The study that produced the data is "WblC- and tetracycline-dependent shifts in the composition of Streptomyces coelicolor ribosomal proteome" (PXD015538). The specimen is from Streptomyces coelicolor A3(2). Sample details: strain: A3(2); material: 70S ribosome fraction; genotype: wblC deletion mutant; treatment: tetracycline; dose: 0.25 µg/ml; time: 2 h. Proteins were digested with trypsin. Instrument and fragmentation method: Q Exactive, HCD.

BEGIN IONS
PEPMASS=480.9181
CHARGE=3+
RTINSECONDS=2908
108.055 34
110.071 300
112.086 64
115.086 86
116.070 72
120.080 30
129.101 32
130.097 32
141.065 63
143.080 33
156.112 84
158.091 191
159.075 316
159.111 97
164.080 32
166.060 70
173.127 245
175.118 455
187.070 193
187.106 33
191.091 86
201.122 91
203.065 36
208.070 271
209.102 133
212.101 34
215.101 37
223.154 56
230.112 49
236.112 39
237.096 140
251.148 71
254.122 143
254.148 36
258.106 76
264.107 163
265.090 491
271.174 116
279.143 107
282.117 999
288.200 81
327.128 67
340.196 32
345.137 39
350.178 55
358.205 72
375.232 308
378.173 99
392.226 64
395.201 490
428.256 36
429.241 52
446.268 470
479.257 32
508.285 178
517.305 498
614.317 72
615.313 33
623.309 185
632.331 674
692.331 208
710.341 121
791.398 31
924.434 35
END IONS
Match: [Carbamidomethyl]-SHLLDSVDAASLR
Assignment confidence: 0.65
Close rivals: SH[Carbamidomethyl]LLDSVDAASLR, 0.10
The site of the modification is ambiguous.
Measured neutral mass: 1439.732 Da
Annotated peaks (first sequence):
| m/z | ion |
|---|---|
| 110.071 | immonium H |
| 112.086 | immonium R-NH3 |
| 115.086 | internal AA-CO |
| 141.065 | internal AS-H2O |
| 143.080 | internal AA |
| 158.091 | y1-NH3+ |
| 159.075 | internal AS |
| 159.111 | internal SV-CO |
| 173.127 | internal SL-CO |
| 175.118 | y1+ |
| 187.070 | internal DA |
| 187.106 | internal SV |
| 201.122 | internal SL |
| 203.065 | internal DS |
| 212.101 | internal AAS-H2O |
| 215.101 | internal VD |
| 223.154 | internal HL-CO |
| 230.112 | internal AAS |
| 251.148 | internal HL |
| 254.122 | a2+ |
| 258.106 | internal DAA |
| 264.107 | b2-H2O+ |
| 271.174 | y2-NH3+ |
| 282.117 | b2+ |
| 288.200 | y2+ |
| 345.137 | internal DAAS |
| 358.205 | y3-NH3+ |
| 375.232 | y3+ |
| 395.201 | b3+ |
| 428.256 | y4-H2O+ |
| 429.241 | y4-NH3+ |
| 446.268 | y4+ |
| 479.257 | internal HLLD |
| 508.285 | b4+ |
| 517.305 | y5+ |
| 614.317 | y6-H2O+ |
| 623.309 | b5+ |
| 632.331 | y6+ |
| 692.331 | b6-H2O+ |
| 710.341 | b6+ |
| 791.398 | b7-H2O+ |
| 924.434 | b8+ |